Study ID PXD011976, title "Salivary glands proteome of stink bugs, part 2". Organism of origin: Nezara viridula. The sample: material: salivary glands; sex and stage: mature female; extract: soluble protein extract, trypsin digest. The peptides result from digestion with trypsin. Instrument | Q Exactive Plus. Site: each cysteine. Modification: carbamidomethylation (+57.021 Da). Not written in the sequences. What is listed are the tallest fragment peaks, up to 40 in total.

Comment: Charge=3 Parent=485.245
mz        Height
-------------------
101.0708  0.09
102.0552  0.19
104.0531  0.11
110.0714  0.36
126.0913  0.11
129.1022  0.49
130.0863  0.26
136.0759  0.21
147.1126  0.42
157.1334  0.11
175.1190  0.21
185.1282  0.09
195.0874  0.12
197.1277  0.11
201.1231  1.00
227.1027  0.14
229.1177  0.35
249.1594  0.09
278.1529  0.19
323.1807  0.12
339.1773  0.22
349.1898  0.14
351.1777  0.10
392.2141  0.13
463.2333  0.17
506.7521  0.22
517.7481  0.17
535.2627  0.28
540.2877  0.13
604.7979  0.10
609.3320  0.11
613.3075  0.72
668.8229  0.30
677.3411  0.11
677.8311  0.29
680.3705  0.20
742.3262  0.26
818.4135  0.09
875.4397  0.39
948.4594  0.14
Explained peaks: 147.1126 = y1; 278.1529 = y2; 349.1898 = y3; 463.2333 = y4; 818.4135 = y7; 875.4397 = y8; 506.7521 = y9^2; 535.2627 = y10^2; 613.3075 = y12^2; 677.8311 = y13^2; 229.1177 = b2; 129.1022 = y1-18; 130.0863 = y1-17; 604.7979 = y12-17^2; 668.8229 = y13-18^2; 201.1231 = a2; 195.0874 = internal GH; 351.1777 = internal GVGH; 101.0708 = imm Q; 102.0552 = imm E; 104.0531 = imm M; 110.0714 = imm H
Proposed sequence: VEGVGHGNQINAMK, probability 99%
Molecular formula: C60H100N20O20S
Cleavages seen: 10 of 13
Source protein: Actin-interacting protein 1 (NEZAVI_LOCUS8595, A0A9P0MNC7)
Taxon: Nezara viridula
Neutral mass: 1452.713 Da